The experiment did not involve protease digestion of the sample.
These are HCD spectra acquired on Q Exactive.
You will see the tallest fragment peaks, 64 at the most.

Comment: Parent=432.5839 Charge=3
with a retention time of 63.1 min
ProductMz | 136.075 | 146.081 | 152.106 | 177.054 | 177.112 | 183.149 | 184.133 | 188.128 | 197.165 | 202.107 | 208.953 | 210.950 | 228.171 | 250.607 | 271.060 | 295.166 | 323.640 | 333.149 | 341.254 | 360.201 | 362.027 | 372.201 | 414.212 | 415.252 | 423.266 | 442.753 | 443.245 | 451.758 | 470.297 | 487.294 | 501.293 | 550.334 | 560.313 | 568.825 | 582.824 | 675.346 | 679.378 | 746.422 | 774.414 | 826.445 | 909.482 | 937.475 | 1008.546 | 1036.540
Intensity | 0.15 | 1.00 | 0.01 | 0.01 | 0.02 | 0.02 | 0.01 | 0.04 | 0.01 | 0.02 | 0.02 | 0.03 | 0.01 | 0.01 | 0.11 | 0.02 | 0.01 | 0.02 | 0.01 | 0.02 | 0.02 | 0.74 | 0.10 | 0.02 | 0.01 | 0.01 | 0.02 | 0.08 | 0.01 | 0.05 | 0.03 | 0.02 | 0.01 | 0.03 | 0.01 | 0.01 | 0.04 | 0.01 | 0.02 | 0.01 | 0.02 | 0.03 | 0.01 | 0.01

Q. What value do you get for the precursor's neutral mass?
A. The calculation (m/z − 1.00728) × 3 returns 1294.730 Da.

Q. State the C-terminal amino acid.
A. Leucine or isoleucine, i.e. L/I.

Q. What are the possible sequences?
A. KVLEFERVYL
Confidence in the match: high

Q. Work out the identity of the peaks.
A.
- 136.08: imm(Y)
- 228.17: b2
- 295.17: y2
- 341.25: b3
- 442.75: b7-18^2+
- 443.25: b7-17^2+
- 451.76: b7^2+
- 470.30: b4
- 501.29: b8^2+
- 550.33: y4
- 582.82: b9^2+
- 679.38: y5
- 826.45: y6
- 937.48: y7-18

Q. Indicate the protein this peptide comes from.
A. Peptidylprolyl isomerase domain and WD repeat-containing protein 1 (PPWD1, Q96BP3), residues 65 to 74.

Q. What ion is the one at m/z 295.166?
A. It is y2 at m/z 295.166: the last 2 residues (YL), charge 1+.